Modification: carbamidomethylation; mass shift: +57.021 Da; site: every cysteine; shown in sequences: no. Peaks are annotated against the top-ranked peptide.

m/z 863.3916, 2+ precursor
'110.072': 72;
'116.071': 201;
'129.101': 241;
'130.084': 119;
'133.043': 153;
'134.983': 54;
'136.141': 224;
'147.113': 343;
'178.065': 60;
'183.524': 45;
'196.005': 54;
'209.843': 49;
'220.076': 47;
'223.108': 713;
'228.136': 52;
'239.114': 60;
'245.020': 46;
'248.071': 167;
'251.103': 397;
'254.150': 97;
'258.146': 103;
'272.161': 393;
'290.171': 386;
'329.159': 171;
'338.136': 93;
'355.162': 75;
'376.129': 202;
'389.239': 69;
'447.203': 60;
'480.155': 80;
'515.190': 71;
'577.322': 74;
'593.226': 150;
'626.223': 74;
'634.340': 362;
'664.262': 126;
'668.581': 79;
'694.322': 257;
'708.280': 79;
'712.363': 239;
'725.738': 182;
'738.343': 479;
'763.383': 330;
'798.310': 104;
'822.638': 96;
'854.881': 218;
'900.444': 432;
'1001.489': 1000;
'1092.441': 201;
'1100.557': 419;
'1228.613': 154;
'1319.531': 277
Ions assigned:
ion	m/z
immonium H	110.072
y1-H2O	129.101
y1-NH3	130.084
immonium C(cam)	133.043
y1	147.113
internal-SC-CO	220.076
a2	223.108
internal-QV	228.136
internal-TH	239.114
internal-SC	248.071
b2	251.103
y2-H2O	272.161
y2	290.171
b3	338.136
internal-SCQ	376.129
y3	389.239
b4-H2O	480.155
y5	577.322
b5	626.223
y6	634.340
y13^2+	738.343
y7	763.383
precursor-NH3^2+	854.881
y8	900.444
y9	1001.489
b9	1092.441
y10	1100.557
y11	1228.613
b12-H2O	1319.531
Best candidate: SYSCQVTHEGSTVE(+14.02)K
Estimated confidence: good
Chemical formula: C71H112N20O28S
Calculated monoisotopic mass: 1724.7676 Da
Matched intensity: 74%
Neutral mass: 1724.769 Da

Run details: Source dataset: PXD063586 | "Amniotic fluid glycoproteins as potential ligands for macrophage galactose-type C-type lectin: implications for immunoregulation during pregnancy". Species of origin: Homo sapiens. Sample details: material: amniotic fluid. The peptides come from proteins digested with trypsin. Measurements were performed with Orbitrap Exploris 480 as the instrument.